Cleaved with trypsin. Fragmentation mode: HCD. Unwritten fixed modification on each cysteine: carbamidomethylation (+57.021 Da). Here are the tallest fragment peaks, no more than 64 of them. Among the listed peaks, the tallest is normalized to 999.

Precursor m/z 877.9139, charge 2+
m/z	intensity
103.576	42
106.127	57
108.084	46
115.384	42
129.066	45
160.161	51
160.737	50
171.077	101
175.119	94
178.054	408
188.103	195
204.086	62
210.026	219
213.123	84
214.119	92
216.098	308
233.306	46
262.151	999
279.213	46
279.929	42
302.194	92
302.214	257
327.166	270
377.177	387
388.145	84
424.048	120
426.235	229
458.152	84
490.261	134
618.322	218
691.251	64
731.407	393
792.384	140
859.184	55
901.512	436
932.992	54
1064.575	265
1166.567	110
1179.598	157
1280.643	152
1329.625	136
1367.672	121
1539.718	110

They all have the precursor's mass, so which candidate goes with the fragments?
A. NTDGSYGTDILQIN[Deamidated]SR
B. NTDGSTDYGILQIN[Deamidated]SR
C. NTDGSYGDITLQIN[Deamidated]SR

B
Per candidate, the matched b and y ions number 11 for A, 15 for B and 11 for C.

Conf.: 0.99
Identified fragments:
- 175.119: y1+
- 188.103: a2+
- 216.098: b2+
- 262.151: y2+
- 377.177: y3+
- 388.145: b4+
- 458.152: b5-NH3+
- 490.261: y4+
- 618.322: y5+
- 691.251: b7+
- 731.407: y6+
- 901.512: y8+
- 1064.575: y9+
- 1179.598: y10+
- 1280.643: y11+
- 1367.672: y12+
- 1539.718: y14+